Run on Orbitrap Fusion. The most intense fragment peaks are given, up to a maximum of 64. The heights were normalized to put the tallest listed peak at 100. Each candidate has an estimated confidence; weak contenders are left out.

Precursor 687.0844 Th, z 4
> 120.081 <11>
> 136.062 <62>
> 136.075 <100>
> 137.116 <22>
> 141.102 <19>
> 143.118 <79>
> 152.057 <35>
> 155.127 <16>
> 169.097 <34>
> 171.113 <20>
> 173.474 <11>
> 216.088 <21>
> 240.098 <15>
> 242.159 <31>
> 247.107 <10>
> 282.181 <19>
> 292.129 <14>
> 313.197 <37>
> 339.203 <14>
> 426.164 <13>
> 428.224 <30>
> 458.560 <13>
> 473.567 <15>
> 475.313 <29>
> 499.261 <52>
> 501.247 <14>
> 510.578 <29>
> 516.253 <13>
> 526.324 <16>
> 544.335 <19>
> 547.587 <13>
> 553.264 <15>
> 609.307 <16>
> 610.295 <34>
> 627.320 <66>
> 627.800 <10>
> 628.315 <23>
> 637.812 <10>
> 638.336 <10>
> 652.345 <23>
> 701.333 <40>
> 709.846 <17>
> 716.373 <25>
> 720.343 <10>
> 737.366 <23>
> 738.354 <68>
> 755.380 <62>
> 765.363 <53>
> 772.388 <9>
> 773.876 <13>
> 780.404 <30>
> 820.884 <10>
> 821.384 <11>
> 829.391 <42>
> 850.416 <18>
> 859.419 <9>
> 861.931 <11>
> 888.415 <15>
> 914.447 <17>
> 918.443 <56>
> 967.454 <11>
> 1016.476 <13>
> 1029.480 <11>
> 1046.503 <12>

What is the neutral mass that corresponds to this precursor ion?
Mass (neutral) 2744.308 Da, computed as (m/z − 1.00728) × 4.

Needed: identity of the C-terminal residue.
Lysine, i.e. K.

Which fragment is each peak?
155.13: y1 +K[+8.0142], 242.16: y2 +S, 313.20: y3 +A, 428.22: y4 +D, 499.26: y5 +A, 627.32: y6 +Q, 755.38: y7 +Q, 918.44: y8 +Y, 1046.50: y9 +Q, 967.45: y17^2+, 171.11: b2 +AV, 339.20: b4 +PA, 850.42: b16^2+, 914.45: b17^2+ +Q, 137.12: y1-H2O, 609.31: y6-H2O, 610.30: y6-NH3, 737.37: y7-H2O, 738.35: y7-NH3, 1029.48: y9-NH3, 143.12: a2, 141.10: internal PA-CO, 169.10: internal PA, 282.18: internal PAL, 292.13: internal QY, 475.31: internal PALGK[+8.0142], 120.08: imm F, 136.08: imm Y, 628.32: y6 M+1

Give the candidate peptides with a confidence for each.
AVPALGK[+8.0142]S[+79.9663]PPHHSGFQQYQQADASK[+8.0142]
Chance of being right: 95%
Also possible: AVPALGK[+8.0142]SPPHHS[+79.9663]GFQQYQQADASK[+8.0142] (prob. 5%)

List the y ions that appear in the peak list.
y1, y2, y3, y4, y5, y6, y7, y8, y9 and y17.

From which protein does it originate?
Nonsense-mediated mRNA decay factor SMG7 (SMG7, Q92540), residues 774 to 798.